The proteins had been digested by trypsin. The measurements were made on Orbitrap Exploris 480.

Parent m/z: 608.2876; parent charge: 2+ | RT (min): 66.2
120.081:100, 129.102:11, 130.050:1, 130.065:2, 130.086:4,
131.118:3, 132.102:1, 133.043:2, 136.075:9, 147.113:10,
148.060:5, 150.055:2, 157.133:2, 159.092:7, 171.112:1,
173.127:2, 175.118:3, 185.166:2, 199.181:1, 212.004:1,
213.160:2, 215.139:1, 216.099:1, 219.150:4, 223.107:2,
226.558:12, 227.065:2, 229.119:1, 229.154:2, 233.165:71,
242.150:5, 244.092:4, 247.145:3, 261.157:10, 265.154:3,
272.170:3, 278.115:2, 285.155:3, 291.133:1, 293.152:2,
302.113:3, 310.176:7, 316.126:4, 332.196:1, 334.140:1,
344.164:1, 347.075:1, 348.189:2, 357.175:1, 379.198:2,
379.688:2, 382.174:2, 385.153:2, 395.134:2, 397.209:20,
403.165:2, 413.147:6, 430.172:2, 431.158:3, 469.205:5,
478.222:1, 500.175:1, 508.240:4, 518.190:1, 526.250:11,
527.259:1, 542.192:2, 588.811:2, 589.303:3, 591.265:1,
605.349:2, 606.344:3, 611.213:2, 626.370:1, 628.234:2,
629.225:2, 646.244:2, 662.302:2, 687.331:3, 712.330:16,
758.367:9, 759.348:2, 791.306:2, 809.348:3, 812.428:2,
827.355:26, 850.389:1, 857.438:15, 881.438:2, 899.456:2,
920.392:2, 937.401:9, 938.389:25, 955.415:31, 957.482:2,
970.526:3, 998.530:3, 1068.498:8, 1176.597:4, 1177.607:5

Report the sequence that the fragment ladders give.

The neutral mass calculated from the precursor m/z 608.2876 and charge 2+ is 1214.561 Da.

y series | from C-terminus | start H2O + H+ (19.018):
y1 147.113: +128.095 = K
y2 310.176: +163.063 = Y
y3 397.209: +87.033 = S
y4 526.250: +129.041 = E
y5 712.330: +186.080 = W
y6 827.355: +115.025 = D
y7 955.415: +128.060 = Q
y8 1068.498: +113.083 = L/I
Mass difference, last y ion to MH+: 147.07 = F

So the match is FLQDWESYK, and its mass works out to 1214.561 Da. Note that the steps do not separate L from I.

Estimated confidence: 99%
Peak labels: y1 (147.113) | y2 (310.176) | y3 (397.209) | y4 (526.250) | y5 (712.330) | y6 (827.355) | y7 (955.415) | y8 (1068.498) | b2 (261.157) | y1-H2O (129.102) | y1-NH3 (130.086) | y2-NH3 (293.152) | y3-H2O (379.198) | y4-H2O (508.240) | y6-H2O (809.348) | y7-H2O (937.401) | y7-NH3 (938.389) | y7-H2O^2 (469.205) | a2 (233.165) | int QD-CO (216.099) | int LQ (242.150) | int QD (244.092) | int DW (302.113) | int LQD (357.175) | int DWE-H2O (413.147) | int QDW (430.172) | int DWE (431.158) | int DWES (518.190) | Imm-F (120.081) | Imm-Y (136.075) | Imm-W (159.092)